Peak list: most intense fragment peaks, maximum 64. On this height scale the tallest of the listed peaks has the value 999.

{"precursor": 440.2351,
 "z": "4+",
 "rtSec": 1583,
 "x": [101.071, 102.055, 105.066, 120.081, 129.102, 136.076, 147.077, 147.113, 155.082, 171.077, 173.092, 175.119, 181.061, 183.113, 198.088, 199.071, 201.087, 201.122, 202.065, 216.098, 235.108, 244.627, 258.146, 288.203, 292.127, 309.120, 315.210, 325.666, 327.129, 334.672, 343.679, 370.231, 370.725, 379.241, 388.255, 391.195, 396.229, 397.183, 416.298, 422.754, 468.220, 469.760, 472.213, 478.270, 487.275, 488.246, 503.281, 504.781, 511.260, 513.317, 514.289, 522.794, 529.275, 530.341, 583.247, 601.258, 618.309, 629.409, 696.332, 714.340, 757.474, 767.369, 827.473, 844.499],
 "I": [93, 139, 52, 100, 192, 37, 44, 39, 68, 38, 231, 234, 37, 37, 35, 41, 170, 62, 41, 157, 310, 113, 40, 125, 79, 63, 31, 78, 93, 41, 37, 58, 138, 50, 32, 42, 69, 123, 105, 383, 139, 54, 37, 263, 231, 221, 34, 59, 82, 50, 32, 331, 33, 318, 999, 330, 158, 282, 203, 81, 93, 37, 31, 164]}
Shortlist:
1. EERADIAESQVNKLR | 0.99
Formula: C72H124N24O27 | Monoisotopic mass: 1756.9068 Da | Mass error: +2.6 ppm | Share of listed intensity explained: 74% | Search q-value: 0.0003 | Observed mass: 1756.911 Da | Order not fixed by the main ion series: E1-D5
Peak assignments: 101.071 [imm(Q)], 102.055 [a1], 173.092 [int(AE-CO)], 175.119 [y1], 198.088 [int(SQ-H2O)], 201.087 [int(AE)], 216.098 [int(SQ)], 235.108 [b4-NH3++], 288.203 [y2], 292.127 [b5-H2O++], 315.210 [y5++], 370.725 [y6-NH3++], 379.241 [y6++], 397.183 [b3-H2O], 416.298 [y3], 422.754 [y7++], 468.220 [b4-H2O], 472.213 [int(ERAD)], 478.270 [y8-H2O++], 487.275 [y8++], 513.317 [y4-NH3], 522.794 [y9++], 530.341 [y4], 583.247 [b5-H2O], 601.258 [b5], 629.409 [y5], 696.332 [b6-H2O], 714.340 [b6], 757.474 [y6], 767.369 [b7-H2O], 827.473 [y7-NH3], 844.499 [y7]

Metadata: The biological material was derived from Siniperca chuatsi. Recorded for this sample: material: fermented fish (Chouguiyu); treatment: spontaneous fermentation; time: 8 days fermentation; extract: peptide extract (0.01 M HCl, ethanol deproteinised). Which protease was used? None; the peptides were measured undigested. How were the spectra acquired? On Q Exactive HF, using HCD.